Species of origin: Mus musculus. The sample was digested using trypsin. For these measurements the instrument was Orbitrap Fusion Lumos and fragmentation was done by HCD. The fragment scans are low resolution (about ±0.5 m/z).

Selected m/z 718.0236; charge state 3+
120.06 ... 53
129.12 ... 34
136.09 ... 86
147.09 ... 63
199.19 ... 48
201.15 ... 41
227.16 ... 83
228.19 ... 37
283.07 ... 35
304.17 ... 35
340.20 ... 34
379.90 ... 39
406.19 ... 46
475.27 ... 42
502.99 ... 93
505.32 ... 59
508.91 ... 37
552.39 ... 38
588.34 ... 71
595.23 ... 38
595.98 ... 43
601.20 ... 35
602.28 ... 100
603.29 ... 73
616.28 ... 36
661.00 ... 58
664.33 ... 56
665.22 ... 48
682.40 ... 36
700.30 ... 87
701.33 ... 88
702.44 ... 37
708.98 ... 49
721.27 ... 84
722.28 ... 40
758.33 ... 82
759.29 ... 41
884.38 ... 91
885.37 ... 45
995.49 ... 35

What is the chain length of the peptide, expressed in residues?
It has 20 residues.

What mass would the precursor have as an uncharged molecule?
The m/z less the proton mass (1.00728), all multiplied by 3, is 2151.049 Da.

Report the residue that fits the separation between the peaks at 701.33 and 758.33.
The two peaks differ by 57.00; this matches glycine (G), residue mass 57.02.

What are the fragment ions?
y1+ 147.09
y4+ 406.19
y5+ 505.32
y7+ 721.27
y8+ 884.38
y11++ 616.28
b5+ 475.27
b6+ 588.34
b7+ 701.33
b8+ 758.33
b8++ 379.90
a1+ or y1-H2O+ 129.12
imm. F 120.06
imm. Y 136.09
b7+ isotope 702.44
y7+ isotope 722.28
b8+ isotope 759.29
y8+ isotope 885.37

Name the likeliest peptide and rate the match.
1. RSGSSIIGYTVFYSEVGSDK (confidence 99%)

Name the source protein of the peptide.
Pikachurin (Egflam, Q4VBE4), residues 60 to 79.

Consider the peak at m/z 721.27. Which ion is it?
m/z 721.27 = y7+; the last 7 residues (SEVGSDK), charge 1+.

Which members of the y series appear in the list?
y1, y4, y5, y7, y8 and y11.